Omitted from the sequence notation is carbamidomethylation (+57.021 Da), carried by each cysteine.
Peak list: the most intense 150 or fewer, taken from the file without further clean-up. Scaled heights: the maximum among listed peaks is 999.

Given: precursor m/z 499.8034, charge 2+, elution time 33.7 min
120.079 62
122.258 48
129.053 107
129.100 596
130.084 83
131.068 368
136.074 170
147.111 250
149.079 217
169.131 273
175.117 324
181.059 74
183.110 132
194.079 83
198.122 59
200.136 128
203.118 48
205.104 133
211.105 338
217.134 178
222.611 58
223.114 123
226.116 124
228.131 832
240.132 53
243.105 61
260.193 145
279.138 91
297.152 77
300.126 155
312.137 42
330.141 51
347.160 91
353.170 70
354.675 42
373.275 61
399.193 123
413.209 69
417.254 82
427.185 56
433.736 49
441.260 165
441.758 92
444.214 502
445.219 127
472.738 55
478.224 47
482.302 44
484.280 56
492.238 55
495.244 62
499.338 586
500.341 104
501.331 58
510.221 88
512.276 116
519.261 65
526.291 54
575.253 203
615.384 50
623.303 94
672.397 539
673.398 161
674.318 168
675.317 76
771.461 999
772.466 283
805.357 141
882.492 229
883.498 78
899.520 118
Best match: VQVGNQILK
Certainty: 99%
Alternatives: none close
PTMs: none | Monoisotopic mass: 997.5920 Da | Precursor mass error: +0.2 ppm | Share of listed intensity explained: 45% | Precursor neutral mass: 997.592 Da | Order taken from the database: G4-Q6
Annotated peaks: 771.461 (y7+); 228.131 (b2+); 129.100 (y1-H2O+); 672.397 (y6+); 211.105 (b2-NH3+); 772.466 (y7+ 13C); 147.111 (y1+); 882.492 (y8-NH3+); 673.398 (y6+ 13C); 300.126 (int GNQ); 260.193 (y2+); 200.136 (a2+); 399.193 (int QVGN); 899.520 (y8+); 130.084 (y1-NH3+); 883.498 (y8-NH3+ 13C); 413.209 (int GNQI); 373.275 (y3+)

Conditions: The specimen is from Arabidopsis thaliana. For digestion, trypsin was used. Fragmentation by HCD; spectra measured on Orbitrap Exploris 480.